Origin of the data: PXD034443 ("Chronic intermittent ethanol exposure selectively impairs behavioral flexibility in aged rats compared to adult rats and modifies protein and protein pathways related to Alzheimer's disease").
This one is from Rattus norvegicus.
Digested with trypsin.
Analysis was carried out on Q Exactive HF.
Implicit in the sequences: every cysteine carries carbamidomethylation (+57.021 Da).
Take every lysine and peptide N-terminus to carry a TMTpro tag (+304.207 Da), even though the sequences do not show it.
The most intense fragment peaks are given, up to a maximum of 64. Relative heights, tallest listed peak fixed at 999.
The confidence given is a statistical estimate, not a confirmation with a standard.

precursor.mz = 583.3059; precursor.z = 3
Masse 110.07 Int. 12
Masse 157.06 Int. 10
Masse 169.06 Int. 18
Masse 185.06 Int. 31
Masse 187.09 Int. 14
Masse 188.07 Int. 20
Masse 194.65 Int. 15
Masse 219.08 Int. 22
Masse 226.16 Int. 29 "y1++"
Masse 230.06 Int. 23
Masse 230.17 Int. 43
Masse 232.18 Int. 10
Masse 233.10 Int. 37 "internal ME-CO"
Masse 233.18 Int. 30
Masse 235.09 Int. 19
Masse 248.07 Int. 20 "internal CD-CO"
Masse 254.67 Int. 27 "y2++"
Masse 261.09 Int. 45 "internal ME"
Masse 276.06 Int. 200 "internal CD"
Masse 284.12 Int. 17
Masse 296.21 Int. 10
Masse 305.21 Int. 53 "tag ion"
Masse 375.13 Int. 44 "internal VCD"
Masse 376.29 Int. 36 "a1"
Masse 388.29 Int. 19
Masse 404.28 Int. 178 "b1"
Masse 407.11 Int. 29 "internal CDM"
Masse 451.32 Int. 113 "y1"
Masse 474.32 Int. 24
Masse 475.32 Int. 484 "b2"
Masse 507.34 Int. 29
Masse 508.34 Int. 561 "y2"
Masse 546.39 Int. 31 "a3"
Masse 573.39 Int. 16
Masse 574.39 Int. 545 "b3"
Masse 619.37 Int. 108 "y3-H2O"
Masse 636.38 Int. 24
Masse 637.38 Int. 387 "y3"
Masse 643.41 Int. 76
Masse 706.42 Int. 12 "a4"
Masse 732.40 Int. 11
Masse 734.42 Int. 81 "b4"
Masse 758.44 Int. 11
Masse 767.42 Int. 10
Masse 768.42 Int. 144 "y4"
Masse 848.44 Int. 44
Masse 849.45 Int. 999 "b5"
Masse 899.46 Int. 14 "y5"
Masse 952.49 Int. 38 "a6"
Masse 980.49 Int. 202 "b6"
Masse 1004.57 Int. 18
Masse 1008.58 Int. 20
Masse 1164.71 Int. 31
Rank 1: VAVCDMMEGK (near certain, 99%)
Modifications: only the fixed ones
Chemical formula: C61[13C]14H128N14[15N]4O22S3
Calculated mass: 1746.8964 Da
Matched intensity: 88%
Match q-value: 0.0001
Source protein: Ubiquitin-conjugating enzyme E2 Z (Ube2z, Q3B7D1)
Residues: 253-262
Neutral mass: 1746.896 Da